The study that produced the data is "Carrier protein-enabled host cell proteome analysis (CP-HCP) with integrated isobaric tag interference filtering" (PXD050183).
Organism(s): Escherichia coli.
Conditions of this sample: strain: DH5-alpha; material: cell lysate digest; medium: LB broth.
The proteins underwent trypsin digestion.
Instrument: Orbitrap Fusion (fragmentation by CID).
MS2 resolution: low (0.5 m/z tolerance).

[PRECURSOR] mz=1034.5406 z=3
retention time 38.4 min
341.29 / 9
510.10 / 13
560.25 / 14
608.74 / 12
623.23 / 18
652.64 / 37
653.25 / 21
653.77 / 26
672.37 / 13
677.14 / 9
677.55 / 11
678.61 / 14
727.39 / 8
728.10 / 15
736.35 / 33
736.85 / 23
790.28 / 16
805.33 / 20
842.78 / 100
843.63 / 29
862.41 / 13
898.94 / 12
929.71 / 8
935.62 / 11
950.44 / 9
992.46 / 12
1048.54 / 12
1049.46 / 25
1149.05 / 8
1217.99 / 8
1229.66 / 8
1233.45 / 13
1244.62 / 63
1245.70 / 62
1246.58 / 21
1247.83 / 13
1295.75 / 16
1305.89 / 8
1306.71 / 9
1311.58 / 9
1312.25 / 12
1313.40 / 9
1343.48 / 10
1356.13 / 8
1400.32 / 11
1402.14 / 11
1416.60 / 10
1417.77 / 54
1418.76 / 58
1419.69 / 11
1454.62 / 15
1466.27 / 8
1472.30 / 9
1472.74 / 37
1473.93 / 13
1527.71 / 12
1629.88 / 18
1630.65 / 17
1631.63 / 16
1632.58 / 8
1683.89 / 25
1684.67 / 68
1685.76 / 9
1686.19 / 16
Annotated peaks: 510.10: y6++, 672.37: y9++, 736.85: y10++, 790.28: y4+, 805.33: b5+, 842.78: y12++ or y21+++, 862.41: b6+, 929.71: b16++, 992.46: y15++, 1048.54: b8+, 1149.05: y19++, 1233.45: b10+, 1244.62: y8+, 1245.70: y8+ isotope, 1311.58: y22++, 1343.48: y9+, 1417.77: b12+, 1418.76: b12+ isotope, 1472.74: y10+, 1473.93: y10+ isotope, 1629.88: b14+, 1684.67: y12+, 1685.76: y12+ isotope
Rank 1: (+229.16)-YSPVEGADANALPDQ(+0.98)VPEEVK(+229.16)EER
How sure: favoured
Runners-up: (+229.16)-YSPVEGADANALPDQVPEEVK(+229.16)EER isolated at M+1 (outside chance); (+229.16)-YSPVEGADAN(+0.98)ALPDQVPEEVK(+229.16)EER (outside chance)
Protein: Ribosomal protein uS12 methylthiotransferase RimO (rimO, P0AEI5) | Neutral mass: 3100.600 Da